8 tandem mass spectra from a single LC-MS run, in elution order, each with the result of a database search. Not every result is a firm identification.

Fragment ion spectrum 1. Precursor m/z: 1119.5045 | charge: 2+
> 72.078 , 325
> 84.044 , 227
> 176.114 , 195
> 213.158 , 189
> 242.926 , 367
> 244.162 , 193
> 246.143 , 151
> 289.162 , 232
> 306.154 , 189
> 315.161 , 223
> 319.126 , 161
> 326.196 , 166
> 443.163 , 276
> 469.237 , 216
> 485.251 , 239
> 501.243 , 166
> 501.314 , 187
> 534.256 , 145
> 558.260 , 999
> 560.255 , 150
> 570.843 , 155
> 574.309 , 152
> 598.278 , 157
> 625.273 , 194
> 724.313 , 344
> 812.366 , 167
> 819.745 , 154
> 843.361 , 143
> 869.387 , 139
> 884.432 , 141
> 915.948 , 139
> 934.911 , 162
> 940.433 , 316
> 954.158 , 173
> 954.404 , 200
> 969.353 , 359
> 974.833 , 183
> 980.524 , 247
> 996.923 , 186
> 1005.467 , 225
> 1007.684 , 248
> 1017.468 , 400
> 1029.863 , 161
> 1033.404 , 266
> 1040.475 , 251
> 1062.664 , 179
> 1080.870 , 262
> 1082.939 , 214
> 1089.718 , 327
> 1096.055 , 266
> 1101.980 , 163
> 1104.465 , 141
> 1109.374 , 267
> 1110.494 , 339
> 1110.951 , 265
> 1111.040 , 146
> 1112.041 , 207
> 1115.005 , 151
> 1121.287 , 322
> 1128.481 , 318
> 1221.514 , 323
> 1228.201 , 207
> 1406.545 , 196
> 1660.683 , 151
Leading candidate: no reliable match

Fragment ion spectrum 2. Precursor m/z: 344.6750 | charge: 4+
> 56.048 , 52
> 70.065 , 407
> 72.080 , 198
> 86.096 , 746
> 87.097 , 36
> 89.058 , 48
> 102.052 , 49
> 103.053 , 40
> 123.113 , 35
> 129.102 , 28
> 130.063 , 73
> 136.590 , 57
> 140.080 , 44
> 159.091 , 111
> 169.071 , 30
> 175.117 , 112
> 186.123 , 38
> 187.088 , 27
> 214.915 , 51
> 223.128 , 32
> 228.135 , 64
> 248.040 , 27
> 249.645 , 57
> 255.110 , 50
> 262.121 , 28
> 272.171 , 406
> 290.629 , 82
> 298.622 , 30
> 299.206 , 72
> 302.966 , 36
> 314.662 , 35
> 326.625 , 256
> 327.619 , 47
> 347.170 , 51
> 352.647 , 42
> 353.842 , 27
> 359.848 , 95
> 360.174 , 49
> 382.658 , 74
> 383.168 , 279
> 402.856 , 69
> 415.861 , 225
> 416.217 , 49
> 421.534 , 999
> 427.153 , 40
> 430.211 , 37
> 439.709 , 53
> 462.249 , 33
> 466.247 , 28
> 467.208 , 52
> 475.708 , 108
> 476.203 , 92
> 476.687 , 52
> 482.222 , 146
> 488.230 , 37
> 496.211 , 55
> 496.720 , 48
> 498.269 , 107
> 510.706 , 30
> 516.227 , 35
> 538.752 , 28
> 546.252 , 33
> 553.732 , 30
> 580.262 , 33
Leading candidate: unknown

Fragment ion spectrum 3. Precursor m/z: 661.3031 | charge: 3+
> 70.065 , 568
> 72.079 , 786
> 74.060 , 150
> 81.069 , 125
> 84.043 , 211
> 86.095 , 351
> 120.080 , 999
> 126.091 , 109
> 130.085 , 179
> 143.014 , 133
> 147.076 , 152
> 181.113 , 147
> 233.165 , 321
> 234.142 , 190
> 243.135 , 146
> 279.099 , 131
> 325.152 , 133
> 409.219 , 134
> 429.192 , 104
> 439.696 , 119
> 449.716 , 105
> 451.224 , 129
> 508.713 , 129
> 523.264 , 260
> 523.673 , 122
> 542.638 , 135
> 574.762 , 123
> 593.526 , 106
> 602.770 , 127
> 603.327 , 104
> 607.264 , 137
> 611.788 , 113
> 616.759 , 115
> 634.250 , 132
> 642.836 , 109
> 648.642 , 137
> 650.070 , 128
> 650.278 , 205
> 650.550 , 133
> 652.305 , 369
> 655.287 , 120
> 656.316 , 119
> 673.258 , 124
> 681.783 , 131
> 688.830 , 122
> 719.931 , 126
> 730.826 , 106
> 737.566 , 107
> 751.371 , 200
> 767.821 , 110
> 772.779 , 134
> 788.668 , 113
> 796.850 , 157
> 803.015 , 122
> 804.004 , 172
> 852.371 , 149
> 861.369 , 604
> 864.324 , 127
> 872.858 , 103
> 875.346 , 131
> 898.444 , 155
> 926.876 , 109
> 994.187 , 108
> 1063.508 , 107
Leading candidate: LFENVENESFVENFSR and a sodium ion in place of a proton (+21.982 Da), position not fixed by the fragments
Confidence in the match: 40%
Other candidates: n/a
Matched peaks: imm. F = 120.08; imm. V = 72.08; y14^2 = 861.37; y5 = 652.31; imm. L/I = 86.10; a2 = 233.17; y4 = 523.26; imm. E-18 = 84.04; y6 = 751.37; y13^2 = 796.85; y7 = 898.44; y14-18^2 = 852.37; y3 = 409.22; y11-17^2 = 681.78; y12-18^2 = 730.83

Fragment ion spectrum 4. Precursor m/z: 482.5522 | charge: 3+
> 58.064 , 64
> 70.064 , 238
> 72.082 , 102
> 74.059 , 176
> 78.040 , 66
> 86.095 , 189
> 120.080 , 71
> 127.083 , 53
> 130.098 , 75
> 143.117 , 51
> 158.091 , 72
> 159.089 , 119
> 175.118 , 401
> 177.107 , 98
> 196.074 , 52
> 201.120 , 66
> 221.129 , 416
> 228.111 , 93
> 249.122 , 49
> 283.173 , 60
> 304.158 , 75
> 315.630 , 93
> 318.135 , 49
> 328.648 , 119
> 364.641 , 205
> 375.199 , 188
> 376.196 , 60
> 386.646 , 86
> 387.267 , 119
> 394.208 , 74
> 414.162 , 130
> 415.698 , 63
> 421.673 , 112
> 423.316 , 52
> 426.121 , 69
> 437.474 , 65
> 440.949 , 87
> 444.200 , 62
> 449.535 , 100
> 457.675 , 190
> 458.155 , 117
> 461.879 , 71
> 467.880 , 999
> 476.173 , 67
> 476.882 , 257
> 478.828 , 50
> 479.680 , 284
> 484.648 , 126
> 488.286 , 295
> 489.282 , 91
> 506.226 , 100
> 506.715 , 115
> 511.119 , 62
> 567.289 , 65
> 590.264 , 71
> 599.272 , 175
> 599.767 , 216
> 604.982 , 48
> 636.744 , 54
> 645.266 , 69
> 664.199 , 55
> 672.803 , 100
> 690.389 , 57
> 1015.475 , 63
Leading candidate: TFWALDADLAER with a calcium ion in place of two protons (+37.947 Da) (unlocalised)
Confidence in the match: 90%
Other candidates: n/a
Matched peaks: a2 = 221.13; y1 = 175.12; y4 = 488.29; prec-17^3 = 476.88; imm. L/I = 86.10; y3 = 375.20; a1 = 74.06; y10^2 = 599.27; y7^2 = 414.16; imm. W = 159.09; y11^2 = 672.80; y9^2 = 506.23; y2 = 304.16; y1-17 = 158.09; y10-18^2 = 590.26; imm. F = 120.08; b2 = 249.12

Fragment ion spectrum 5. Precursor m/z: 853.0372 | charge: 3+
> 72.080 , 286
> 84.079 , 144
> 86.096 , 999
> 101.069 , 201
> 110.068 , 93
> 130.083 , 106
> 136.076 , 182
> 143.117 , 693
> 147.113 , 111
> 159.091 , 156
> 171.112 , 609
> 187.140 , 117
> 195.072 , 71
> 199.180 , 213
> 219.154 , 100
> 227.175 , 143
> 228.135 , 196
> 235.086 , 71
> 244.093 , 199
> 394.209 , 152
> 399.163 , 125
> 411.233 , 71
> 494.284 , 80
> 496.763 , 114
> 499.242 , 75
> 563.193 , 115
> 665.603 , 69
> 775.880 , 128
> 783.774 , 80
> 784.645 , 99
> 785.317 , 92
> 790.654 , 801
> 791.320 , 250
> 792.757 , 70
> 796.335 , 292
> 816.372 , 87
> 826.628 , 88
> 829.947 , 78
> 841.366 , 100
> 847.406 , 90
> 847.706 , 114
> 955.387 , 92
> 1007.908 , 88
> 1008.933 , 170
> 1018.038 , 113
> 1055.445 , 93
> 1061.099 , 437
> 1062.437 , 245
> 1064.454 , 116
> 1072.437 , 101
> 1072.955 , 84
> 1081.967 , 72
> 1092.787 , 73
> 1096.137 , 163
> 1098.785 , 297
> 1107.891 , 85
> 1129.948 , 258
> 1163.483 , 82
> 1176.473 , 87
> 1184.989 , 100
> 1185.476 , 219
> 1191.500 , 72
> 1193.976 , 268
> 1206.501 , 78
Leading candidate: AVQDETDDETFFEFAHTLFEK plus a potassium ion in place of a proton (+37.956 Da), site not determined
Confidence in the match: 40%
Other candidates: n/a
Matched peaks: imm. L/I = 86.10; a2 = 143.12; b2 = 171.11; imm. V = 72.08; y19^2 = 1193.98; y18^2 = 1129.95; y19-17^2 = 1185.48; imm. Q = 101.07; imm. K-17 = 84.08; y8^2 = 496.76; y1 = 147.11; y1-17 = 130.08; y17^2 = 1072.44; y19-18^2 = 1184.99; imm. H = 110.07; y16^2 = 1007.91

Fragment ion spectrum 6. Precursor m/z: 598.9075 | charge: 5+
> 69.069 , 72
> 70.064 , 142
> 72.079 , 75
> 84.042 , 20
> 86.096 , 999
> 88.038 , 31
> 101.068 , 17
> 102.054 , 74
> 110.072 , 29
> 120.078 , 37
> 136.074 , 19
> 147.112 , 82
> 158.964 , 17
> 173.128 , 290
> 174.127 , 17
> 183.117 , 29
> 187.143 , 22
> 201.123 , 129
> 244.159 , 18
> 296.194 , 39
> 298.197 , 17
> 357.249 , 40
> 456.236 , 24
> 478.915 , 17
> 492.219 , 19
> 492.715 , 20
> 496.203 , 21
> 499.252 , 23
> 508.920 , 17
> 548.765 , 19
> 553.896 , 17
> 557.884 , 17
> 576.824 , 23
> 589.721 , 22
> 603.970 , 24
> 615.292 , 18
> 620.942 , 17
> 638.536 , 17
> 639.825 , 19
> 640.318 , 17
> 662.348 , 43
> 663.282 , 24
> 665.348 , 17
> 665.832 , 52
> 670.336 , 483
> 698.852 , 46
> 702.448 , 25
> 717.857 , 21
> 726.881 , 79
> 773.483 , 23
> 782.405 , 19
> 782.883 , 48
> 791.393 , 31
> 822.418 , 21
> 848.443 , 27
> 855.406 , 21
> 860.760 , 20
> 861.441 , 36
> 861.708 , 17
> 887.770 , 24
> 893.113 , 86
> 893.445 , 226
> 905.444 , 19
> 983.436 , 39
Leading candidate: ISIPDAERDALDIEEGDLVQAFVVPIK, carrying a calcium ion in place of two protons (+37.947 Da) at an undetermined site
Confidence in the match: 90%
Other candidates: n/a
Matched peaks: imm. L/I = 86.10; a2 = 173.13; y24^3 13C = 893.45; imm. P = 70.06; b2 = 201.12; y24^3 = 893.11; y1 = 147.11; y13^2 = 726.88; imm. V = 72.08; imm. E = 102.05; y14-17^2 = 782.88; y12^2 = 662.35; y3 = 357.25; b3-18 = 296.19; imm. F = 120.08; imm. D = 88.04; y14^2 = 791.39; y6 = 702.45; b9^2 = 499.25; y7 = 773.48; y22^3 = 822.42; y13-18^2 = 717.86; y23^3 = 860.76; y14-18^2 = 782.41; b12-18^2 = 639.83; y16^2 = 905.44; b12-17^2 = 640.32

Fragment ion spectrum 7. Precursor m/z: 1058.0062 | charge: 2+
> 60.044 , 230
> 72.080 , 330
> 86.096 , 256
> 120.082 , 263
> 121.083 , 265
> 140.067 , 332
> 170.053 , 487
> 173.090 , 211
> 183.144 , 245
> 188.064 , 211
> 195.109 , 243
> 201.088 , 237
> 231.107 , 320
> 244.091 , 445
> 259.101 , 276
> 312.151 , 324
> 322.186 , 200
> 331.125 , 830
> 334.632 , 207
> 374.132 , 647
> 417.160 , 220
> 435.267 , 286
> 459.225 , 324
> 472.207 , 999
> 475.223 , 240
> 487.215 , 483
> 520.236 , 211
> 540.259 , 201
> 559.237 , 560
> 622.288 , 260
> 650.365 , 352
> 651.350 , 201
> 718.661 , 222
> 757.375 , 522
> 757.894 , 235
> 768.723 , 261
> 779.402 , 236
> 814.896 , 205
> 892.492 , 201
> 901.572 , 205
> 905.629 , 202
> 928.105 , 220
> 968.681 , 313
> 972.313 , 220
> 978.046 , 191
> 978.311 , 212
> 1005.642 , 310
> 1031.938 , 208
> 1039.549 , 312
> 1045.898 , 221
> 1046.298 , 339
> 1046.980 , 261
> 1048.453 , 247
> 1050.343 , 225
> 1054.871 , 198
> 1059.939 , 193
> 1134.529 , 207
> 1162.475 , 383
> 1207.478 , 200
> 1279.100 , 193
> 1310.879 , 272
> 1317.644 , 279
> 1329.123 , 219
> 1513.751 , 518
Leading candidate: (carb)-SGADLDPVDYFIEGGTLFR
Confidence in the match: 90%
Other candidates: n/a
Matched peaks: b4 = 374.13; y13^2 = 757.38; y13 = 1513.75; b2-18 = 170.05; b5 = 487.22; internal GAD = 244.09; y6 = 650.37; imm. V = 72.08; internal DPV = 312.15; a3 = 231.11; y9 = 1039.55; y3 = 435.27; y11 = 1317.64; b3 = 259.10; imm. F = 120.08; internal PVDYF = 622.29; imm. L/I = 86.10; y7 = 779.40; imm. S = 60.04; b2 = 188.06; y14^2 = 814.90; y8 = 892.49; y2 = 322.19

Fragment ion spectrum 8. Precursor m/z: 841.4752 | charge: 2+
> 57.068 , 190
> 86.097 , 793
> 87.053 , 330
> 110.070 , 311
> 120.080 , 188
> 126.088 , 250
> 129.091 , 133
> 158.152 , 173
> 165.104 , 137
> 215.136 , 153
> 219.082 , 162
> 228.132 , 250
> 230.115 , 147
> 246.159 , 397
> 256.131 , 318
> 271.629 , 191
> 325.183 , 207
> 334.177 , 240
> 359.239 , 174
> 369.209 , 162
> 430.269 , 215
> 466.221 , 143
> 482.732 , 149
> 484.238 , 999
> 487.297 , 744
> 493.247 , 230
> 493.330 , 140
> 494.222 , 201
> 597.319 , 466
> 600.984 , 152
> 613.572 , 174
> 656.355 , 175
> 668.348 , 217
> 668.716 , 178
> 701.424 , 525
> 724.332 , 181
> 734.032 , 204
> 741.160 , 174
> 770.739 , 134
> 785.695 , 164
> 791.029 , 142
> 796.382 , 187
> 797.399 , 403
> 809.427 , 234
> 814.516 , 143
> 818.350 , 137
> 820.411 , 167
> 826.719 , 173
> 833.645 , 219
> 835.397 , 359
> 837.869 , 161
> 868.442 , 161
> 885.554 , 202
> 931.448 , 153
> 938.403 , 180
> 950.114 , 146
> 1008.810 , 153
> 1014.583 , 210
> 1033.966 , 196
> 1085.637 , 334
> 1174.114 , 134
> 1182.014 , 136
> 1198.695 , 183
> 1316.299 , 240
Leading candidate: (fo)-NILDIAEAITLGALAR
Confidence in the match: 90%
Other candidates: n/a
Matched peaks: b4 = 484.24; imm. L/I = 86.10; y5 = 487.30; y7 = 701.42; b5 = 597.32; b7 = 797.40; y2 = 246.16; y11 = 1085.64; b2 = 256.13; a2 = 228.13; y10 = 1014.58; y9 = 885.55; y12 = 1198.70; y3 = 359.24; b3 = 369.21; b8 = 868.44; b4-18 = 466.22; y8 = 814.52

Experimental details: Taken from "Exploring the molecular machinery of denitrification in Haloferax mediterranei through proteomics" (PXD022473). Species of origin: Haloferax mediterranei ATCC 33500. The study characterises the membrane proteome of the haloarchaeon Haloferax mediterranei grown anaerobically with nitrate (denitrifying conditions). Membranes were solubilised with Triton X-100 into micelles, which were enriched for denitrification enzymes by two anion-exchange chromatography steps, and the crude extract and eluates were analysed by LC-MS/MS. Membrane pellet solubilised with Triton X-100, enriched by DEAE-Sepharose then Q-Sepharose; TCA precipitation, reduction, alkylation, trypsin in-solution digestion, C18 desalting; Agilent 1290 LC with AdvanceBio peptide mapping column, 6550 QTOF, positive ESI, Auto MS/MS top 20. The sample: strain: R-4 (ATCC 33500); material: membrane fraction (detergent micelles); genotype: wild type; treatment: anaerobic with 50 mM nitrate (denitrifying); time: 6 days anaerobic incubation; medium: 20% salt water with 0.5% yeast extract; extract: Triton X-100 solubilised membrane proteins; method: reversed-phase peptide LC, positive ESI QTOF, Auto MS/MS. The protein sample was treated with trypsin for digestion. These are CID spectra.